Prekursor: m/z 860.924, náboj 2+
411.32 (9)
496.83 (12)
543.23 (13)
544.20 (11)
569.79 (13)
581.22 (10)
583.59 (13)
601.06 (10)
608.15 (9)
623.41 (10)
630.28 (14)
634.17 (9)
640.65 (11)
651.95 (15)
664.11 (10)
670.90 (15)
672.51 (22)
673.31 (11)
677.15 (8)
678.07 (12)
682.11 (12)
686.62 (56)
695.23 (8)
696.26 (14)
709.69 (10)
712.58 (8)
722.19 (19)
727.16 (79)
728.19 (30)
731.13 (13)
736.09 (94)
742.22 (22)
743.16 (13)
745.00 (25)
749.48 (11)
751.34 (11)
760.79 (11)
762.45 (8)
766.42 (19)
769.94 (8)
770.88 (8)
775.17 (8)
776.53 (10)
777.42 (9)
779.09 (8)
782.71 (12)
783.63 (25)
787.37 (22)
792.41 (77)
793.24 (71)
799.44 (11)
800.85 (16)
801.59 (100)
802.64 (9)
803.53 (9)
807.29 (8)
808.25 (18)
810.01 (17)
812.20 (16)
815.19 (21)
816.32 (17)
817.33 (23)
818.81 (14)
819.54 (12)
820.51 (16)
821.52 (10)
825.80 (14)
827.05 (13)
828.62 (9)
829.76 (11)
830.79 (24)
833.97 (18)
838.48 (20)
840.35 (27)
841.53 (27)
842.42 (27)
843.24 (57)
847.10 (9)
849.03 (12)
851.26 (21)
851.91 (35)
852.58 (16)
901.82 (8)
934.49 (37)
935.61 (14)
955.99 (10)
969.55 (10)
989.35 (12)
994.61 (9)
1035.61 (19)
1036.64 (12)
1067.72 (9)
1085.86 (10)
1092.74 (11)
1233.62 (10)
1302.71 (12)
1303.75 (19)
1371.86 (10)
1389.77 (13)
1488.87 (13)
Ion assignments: 686.62 y7, 787.37 y8, 801.59 b14 2+, 803.53 b6-NH3, 820.51 b6, 821.52 b6 iso1, 851.91 precursor-H2O 2+, 934.49 b7, 935.61 b7 iso1, 1035.61 b8, 1036.64 b8 iso1, 1302.71 b11, 1389.77 b12, 1488.87 b13
Peptide candidates: {"REEEEFNTGPLSVLT": 0.99}
Formula: C74H117N19O28
Calculated monoisotopic mass: 1719.8315 Da
Matched intensity: 20%
Backbone bonds with an ion: 7 of 14
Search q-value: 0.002
Protein: Small nuclear ribonucleoprotein Sm D2 (Snrpd2, P62317)
Residues: 19-33
Organism: Mus musculus
Precursor neutral mass: 1719.833 Da
Termini: one end was not made by the enzyme

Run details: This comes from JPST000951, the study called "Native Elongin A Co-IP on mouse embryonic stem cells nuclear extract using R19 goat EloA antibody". The origin of the sample is Mus musculus. Co-immunoprecipitation mass spectrometry was used to identify proteins associated with native Elongin A in mouse embryonic stem cell nuclear extract. Pull-downs with an anti-Elongin A antibody from wild-type cells were compared with the same pull-down from Elongin A null cells as a negative control, and each pull-down was cut into 5 gel sections. Recorded for this sample: strain: embryonic stem cells; material: nuclear extract; genotype: wild type; treatment: anti-Elongin A antibody pull-down; extract: co-immunoprecipitation, in-gel trypsin digest. Proteins were digested with trypsin. Instrument: LTQ Orbitrap Velos (fragmentation by CID). Expect fragment mass errors of up to 0.5 m/z.